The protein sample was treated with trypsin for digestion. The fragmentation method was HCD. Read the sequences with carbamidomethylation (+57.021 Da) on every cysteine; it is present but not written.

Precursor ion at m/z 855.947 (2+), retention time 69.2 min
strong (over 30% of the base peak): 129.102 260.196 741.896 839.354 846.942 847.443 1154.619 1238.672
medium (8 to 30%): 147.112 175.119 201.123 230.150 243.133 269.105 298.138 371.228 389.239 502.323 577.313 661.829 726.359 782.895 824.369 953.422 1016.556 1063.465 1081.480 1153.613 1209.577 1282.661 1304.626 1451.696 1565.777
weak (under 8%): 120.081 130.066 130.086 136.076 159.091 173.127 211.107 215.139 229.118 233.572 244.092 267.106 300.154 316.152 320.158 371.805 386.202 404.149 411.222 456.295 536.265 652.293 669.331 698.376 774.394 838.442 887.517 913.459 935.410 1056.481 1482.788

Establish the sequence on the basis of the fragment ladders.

The precursor m/z of 855.947 at charge 2+ translates to a neutral mass of 1709.879 Da.

y ions, from the C-terminus, starting at water plus a proton (19.018):
y1 147.112: +128.094 = K
y2 260.196: +113.084 = L/I
y3 389.239: +129.043 = E
y4 502.323: +113.084 = L/I
y 887.517: +385.194 = an unread stretch
y 1016.556: +129.039 = E
y 1153.613: +137.057 = H
y 1282.661: +129.048 = E
y 1482.788: +200.127 = a gap that fits L/I + S, or T + V (order open)
Subtract the last y ion from the whole peptide (MH+): 228.10 = a gap that fits D + L/I, or E + V, or M + P, or N + N (order open)

b series | from N-terminus | start H+ (1.007):
b2 229.118: +228.111 = a gap that fits D + L/I, or E + V, or M + P (order open)
b3 316.152: +87.034 = S
b 824.369: +508.217 = an unread stretch
b 953.422: +129.053 = E
b 1081.480: +128.058 = Q
b 1209.577: +128.097 = K
b 1451.696: +242.119 = a gap that fits E + L/I, or K + N, or N + Q (order open)
MH+ minus water minus the last b ion: 241.18 = a gap that fits K + L/I (order open)

Joining the ladders at b 316.152 and y 1282.661: 113.08 = L/I

What the steps support is <gap 228.111>SLEHEEQKLELK; they leave the rest open. Each L may be isoleucine.

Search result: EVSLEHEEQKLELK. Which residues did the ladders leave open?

EV weighs 228.111, for the gap of 228.111.
The whole peptide comes to 1709.884 Da, against 1709.879 measured.

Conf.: firm, 99%
Fragment assignments: 147.112 (y1), 260.196 (y2), 389.239 (y3), 502.323 (y4), 887.517 (y7), 1016.556 (y8), 1153.613 (y9), 577.313 (y9++), 1282.661 (y10), 698.376 (y11++), 1482.788 (y12), 741.896 (y12++), 229.118 (b2), 316.152 (b3), 824.369 (b7), 953.422 (b8), 1081.480 (b9), 1209.577 (b10), 661.829 (b11++), 1451.696 (b12), 726.359 (b12++), 782.895 (b13++), 129.102 (y1-H2O), 130.086 (y1-NH3), 371.228 (y3-H2O), 211.107 (b2-H2O), 298.138 (b3-H2O), 411.222 (b4-H2O), 935.410 (b8-H2O), 1063.465 (b9-H2O), 201.123 (a2), 846.942 (p-H2O++), 847.443 (p-NH3++), 215.139 (LE-CO internal), 243.133 (LE internal), 267.106 (EH internal), 386.202 (EQK internal), 1154.619 (y9 M+1)